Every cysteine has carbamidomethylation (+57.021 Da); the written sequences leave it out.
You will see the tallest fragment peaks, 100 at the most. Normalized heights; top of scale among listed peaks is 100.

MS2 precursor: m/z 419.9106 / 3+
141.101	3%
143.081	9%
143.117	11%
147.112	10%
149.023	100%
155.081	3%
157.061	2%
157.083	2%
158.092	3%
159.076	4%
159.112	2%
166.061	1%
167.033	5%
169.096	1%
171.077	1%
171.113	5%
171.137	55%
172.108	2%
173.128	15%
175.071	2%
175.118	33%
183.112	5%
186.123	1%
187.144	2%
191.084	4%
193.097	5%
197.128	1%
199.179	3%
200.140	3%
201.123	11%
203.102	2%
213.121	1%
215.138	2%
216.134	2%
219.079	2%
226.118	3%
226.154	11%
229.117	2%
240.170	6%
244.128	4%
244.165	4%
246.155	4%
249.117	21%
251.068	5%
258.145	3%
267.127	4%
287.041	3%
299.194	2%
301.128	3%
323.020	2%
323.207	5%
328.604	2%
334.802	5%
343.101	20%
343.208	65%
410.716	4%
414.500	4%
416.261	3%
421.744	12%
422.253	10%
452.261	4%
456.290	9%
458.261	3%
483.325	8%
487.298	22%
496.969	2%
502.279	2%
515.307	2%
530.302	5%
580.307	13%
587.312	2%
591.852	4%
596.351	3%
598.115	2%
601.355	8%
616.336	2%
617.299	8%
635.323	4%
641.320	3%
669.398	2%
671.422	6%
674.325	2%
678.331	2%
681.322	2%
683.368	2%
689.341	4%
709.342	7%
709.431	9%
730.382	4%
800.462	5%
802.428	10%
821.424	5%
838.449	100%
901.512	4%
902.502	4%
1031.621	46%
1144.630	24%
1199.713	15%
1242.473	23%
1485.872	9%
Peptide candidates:
1. LDKTESKIPAR (confidence 0.99)
Molecular formula: C54H96N16O18 | Theoretical neutral mass: 1256.7089 Da | Mass error: +0.9 ppm | Bonds covered: 10 of 10 | Organism: Homo sapiens | Measured neutral mass: 1256.710 Da | Residues the ladder does not order: none
Fragment matches: y3 = 343.208, y1 = 175.118, y10 = 1144.630, a2 = 201.123, b7 = 802.428, y4 = 456.290, y6 = 671.422, y7 = 800.462, y8 = 901.512, y2 = 246.155, y1-NH3 = 158.092, b4 = 458.261, b2 = 229.117, y9++ = 515.307, y3++ = 172.108, b5 = 587.312, b6 = 674.325

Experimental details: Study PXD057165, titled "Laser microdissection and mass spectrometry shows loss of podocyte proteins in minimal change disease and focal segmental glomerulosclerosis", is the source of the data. Source species: Homo sapiens. Recorded for this sample: material: kidney glomeruli (laser-microdissected, FFPE biopsy); clinical group: membranous nephropathy. Enzyme used for proteolysis: trypsin. Recorded on Q Exactive.